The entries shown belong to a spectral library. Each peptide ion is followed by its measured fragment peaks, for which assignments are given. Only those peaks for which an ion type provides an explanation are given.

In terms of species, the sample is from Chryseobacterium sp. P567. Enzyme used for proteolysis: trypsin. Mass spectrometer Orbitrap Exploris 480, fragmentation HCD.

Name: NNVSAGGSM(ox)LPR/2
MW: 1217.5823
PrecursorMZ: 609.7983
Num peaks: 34
169.097 17 internal VS-H2O
175.119 36 y1
186.124 65 internal NV-CO
187.108 24 internal VS
201.098 109 a2
211.082 34 b2-H2O
212.066 329 b2-NH3
214.119 19 internal NV
229.093 939 b2
255.145 103 y2-NH3
272.172 113 y2
300.166 36 a3
310.151 25 b3-H2O
311.135 126 b3-NH3
328.162 229 b3
385.255 36 y3
397.183 26 b4-H2O
398.166 44 b4-NH3
415.193 18 b4
468.293 16 y4-CH4SO
532.292 23 y4
555.325 19 y5-CH4SO
612.346 74 y6-CH4SO
619.323 16 y5
669.368 352 y7-CH4SO
676.344 64 y6
733.366 284 y7
740.404 326 y8-CH4SO
804.402 180 y8
827.435 999 y9-CH4SO
873.420 21 y9-H2O
891.434 415 y9
926.503 230 y10-CH4SO
990.502 84 y10
Confidence: confident, 99%